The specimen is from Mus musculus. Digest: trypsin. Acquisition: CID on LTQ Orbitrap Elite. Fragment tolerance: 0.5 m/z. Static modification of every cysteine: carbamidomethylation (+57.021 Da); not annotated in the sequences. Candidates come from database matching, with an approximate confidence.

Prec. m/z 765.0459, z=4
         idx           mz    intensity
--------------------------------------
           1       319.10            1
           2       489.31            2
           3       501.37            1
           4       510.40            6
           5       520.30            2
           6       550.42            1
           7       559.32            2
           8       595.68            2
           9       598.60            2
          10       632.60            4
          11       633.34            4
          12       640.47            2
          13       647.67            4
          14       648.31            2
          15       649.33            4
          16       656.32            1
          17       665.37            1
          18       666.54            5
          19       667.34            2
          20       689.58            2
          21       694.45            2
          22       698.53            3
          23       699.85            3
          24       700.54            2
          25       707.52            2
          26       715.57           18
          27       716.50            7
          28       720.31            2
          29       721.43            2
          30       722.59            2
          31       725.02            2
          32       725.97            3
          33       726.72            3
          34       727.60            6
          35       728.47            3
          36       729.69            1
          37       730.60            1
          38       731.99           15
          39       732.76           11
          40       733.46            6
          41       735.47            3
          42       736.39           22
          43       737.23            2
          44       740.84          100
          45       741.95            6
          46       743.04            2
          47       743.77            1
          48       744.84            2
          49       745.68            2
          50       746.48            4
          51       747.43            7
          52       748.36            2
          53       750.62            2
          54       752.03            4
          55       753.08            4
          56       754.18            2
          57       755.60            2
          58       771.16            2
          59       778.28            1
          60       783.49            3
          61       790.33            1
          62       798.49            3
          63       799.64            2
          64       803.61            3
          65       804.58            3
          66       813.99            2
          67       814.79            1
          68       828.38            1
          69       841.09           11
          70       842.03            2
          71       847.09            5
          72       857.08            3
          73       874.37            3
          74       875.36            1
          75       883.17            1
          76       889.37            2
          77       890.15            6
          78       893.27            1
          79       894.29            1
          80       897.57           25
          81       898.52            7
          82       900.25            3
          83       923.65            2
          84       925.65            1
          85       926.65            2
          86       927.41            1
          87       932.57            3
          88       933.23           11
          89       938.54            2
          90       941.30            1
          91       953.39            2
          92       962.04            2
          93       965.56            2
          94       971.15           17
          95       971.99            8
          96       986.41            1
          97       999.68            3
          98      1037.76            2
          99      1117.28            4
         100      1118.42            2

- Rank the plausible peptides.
  KGAT[Phospho]PAEDDEDKDIDLFGS[Phospho]DEEEEDK
Estimated confidence: 99%

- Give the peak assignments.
    520.30 y4
  649.33 y5 +E
  1117.28 y9
  783.49 b14 2+
  841.09 b15 2+ +D
  897.57 b16 2+ +L
  971.15 b17 2+ or b25 3+
  740.84 parent-H3PO4 4+
  1118.42 y9 isotope

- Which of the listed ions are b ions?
  b14, b15 and b16.

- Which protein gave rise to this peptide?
  Elongation factor 1-delta (Eef1d, P57776), residues 144 to 169.